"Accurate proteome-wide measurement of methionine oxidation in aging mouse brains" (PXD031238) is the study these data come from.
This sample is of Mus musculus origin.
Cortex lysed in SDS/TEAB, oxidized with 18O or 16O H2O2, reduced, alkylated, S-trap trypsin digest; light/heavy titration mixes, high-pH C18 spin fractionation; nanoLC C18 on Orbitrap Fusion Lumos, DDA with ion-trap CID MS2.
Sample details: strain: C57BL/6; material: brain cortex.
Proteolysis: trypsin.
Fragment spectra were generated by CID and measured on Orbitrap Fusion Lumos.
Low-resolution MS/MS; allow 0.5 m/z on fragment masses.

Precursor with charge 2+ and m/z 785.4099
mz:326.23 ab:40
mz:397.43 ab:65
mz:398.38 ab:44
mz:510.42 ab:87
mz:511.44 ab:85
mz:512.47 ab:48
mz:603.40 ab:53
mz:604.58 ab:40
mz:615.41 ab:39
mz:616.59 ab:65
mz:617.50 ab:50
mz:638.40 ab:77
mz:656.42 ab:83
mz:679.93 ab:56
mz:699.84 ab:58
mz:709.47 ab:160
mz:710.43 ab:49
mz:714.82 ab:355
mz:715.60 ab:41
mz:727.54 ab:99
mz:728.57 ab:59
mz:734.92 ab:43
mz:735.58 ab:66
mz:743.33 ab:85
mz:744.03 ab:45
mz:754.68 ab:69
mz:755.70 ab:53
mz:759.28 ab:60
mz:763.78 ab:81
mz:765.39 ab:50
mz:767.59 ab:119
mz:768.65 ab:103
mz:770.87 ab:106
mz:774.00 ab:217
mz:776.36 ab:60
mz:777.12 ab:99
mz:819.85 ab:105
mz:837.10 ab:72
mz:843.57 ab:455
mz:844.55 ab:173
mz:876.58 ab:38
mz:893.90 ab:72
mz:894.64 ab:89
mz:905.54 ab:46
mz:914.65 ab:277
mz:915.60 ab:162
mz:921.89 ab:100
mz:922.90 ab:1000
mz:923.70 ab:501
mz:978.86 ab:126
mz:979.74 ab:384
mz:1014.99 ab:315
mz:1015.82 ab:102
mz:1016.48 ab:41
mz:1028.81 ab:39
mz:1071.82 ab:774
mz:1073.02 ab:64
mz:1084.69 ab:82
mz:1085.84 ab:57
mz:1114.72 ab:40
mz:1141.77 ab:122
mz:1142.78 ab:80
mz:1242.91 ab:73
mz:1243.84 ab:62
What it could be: {"TPETGGLAPETLLDR": 0.99}
Mass error: +0.4 ppm
Backbone bonds with an ion: 5 of 14
Source protein: Serine/threonine-protein kinase LMTK3 (Lmtk3, Q5XJV6)
Protein positions: 1014-1028
Protein's organism: Mus musculus
Neutral mass: 1568.805 Da
Fragment ions:
843.57	y7
914.65	y8
844.55	y7+i
915.60	y8+i
709.47	b8-H2O
1141.77	y11
727.54	b8
656.42	b7
1084.69	y10
1142.78	y11+i
638.40	b7-H2O
1242.91	y12
1243.84	y12+i
1085.84	y10+i
710.43	b8-H2O+i